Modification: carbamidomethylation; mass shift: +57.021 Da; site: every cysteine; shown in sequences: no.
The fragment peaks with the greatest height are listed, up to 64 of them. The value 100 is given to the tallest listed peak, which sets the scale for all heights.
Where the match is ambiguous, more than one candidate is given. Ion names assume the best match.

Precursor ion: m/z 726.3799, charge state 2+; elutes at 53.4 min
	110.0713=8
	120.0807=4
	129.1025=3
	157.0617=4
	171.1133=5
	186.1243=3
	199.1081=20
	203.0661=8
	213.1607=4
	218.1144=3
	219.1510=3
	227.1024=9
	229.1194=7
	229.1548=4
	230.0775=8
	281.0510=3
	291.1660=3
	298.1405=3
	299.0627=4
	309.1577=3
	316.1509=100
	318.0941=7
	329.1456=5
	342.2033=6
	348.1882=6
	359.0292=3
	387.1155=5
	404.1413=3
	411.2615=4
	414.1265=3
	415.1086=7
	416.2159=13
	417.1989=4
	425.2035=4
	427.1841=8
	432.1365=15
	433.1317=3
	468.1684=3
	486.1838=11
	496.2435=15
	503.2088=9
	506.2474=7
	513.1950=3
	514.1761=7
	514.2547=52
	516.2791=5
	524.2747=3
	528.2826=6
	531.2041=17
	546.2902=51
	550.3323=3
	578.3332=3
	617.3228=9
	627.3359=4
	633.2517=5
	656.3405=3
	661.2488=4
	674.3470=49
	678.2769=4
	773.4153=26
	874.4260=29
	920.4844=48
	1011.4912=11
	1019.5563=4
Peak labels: 110.07 = Imm-H | 229.12 = b2 | 342.20 = b3 | 506.25 = y9++ | 578.33 = b5 | 874.43 = y8 | 1011.49 = y9
Assignment: DLLVHPVTEEGSR - 0.90
Modifications: none
Molecular formula: C62H102N18O22
Monoisotopic mass: 1450.7416 Da
Mass error: +2.5 ppm
Explained intensity: 10%
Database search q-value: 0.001
From protein: Neutral alpha-glucosidase AB (ganabb, F1Q6Z9)
Position in protein: 743-755
Protein's organism: Danio rerio
Observed mass: 1450.745 Da

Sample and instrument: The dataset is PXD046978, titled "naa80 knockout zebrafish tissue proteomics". Species of origin: Danio rerio. The sample: material: gut; genotype: wild type. The enzyme used for digestion was trypsin. Instrument: Orbitrap Exploris 480, HCD.